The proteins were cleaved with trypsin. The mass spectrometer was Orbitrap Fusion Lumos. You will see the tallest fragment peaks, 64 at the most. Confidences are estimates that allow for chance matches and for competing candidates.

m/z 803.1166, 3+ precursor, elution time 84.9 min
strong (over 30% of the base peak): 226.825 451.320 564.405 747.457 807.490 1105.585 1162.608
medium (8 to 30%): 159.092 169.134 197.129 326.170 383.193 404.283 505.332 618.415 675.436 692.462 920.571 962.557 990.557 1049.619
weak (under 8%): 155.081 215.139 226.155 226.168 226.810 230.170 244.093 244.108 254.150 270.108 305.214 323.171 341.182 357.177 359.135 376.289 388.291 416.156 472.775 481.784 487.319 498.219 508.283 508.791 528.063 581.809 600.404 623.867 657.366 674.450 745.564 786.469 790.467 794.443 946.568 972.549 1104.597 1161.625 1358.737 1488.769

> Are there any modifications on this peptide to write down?
Yes, it has a TMTpro tag on the N-terminus, deamidation on N7 and a TMTpro tag on K16.

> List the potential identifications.
[+304.2071]-VTIEGWN[+0.9840]GPVEIDQIK[+304.2071]
Certainty: almost certain

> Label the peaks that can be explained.
451.32 y1, 564.41 y2, 692.46 y3, 807.49 y4, 920.57 y5, 1049.62 y6, 404.28 b1, 505.33 b2, 618.42 b3, 747.46 b4, 990.56 b6, 1105.59 b7, 1162.61 b8, 1358.74 b10, 674.45 y3-H2O, 675.44 y3-NH3, 790.47 y4-NH3, 487.32 b2-H2O, 600.40 b3-H2O, 786.47 b5-H2O, 972.55 b6-H2O, 376.29 a1, 155.08 int. GP, 169.13 int. PV-CO, 197.13 int. PV, 215.14 int. TI, 244.09 int. DQ, 244.11 int. GW, 254.15 int. GPV, 270.11 int. N[+0.9840]GP, 326.17 int. PVE, 357.18 int. IDQ, 359.14 int. GWN[+0.9840], 383.19 int. GPVE, 416.16 int. GWN[+0.9840]G, 159.09 imm(W), 305.21 whole tag

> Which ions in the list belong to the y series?
y1, y2, y3, y4, y5 and y6.